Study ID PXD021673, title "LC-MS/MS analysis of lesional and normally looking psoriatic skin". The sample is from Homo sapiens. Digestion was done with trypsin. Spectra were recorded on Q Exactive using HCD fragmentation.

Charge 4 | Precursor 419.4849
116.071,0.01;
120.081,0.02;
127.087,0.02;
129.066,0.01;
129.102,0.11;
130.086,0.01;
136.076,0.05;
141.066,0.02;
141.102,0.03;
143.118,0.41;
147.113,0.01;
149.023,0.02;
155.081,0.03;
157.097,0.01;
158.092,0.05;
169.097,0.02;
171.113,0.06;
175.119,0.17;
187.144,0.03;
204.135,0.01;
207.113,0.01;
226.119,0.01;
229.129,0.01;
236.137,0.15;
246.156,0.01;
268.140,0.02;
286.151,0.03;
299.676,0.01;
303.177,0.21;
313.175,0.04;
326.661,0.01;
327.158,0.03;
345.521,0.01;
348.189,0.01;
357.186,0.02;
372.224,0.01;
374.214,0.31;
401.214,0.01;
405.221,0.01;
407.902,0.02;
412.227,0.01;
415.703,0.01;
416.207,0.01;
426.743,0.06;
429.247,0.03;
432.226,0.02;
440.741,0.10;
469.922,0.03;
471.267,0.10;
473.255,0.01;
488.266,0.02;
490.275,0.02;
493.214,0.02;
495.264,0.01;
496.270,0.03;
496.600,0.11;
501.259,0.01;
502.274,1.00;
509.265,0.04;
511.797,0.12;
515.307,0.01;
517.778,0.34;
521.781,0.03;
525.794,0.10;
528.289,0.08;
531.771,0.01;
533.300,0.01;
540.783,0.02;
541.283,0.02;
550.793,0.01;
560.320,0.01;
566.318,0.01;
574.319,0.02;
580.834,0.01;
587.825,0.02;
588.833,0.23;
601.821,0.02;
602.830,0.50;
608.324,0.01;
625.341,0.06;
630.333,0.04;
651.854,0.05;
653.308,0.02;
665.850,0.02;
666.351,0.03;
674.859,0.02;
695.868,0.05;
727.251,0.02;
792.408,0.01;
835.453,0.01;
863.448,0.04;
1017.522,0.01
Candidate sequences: {"GLPGERGRVGAPGPAGAR": 0.98}
Mods: none
Theoretical neutral mass: 1673.9074 Da
Error: +1.9 ppm
Organism: Homo sapiens
Observed mass: 1673.910 Da
Residues whose order the peaks leave open: G1-L2, G4-E5, G7-R8, V9-G10
Fragment annotation:
127.09	internal PG-CO
129.07	internal GA
129.10	internal VG-CO
141.10	internal AP-CO
143.12	a2
155.08	internal PG
157.10	internal VG
158.09	y1-NH3
169.10	internal AP
171.11	b2
175.12	y1
226.12	internal GAP
229.13	y2-NH3
236.14	y5^2
246.16	y2
286.15	y3-NH3
303.18	y3
313.18	y7^2
357.19	y4-NH3
374.21	y4
407.90	y13^3
412.23	b8^2
469.92	y15^3
471.27	y5
490.28	b10^2
496.27	y11-NH3^2
502.27	y16^3
525.79	b11^2
528.29	y6
533.30	y12^2
574.32	b12^2
602.83	b13^2
625.34	y7
695.87	y15-NH3^2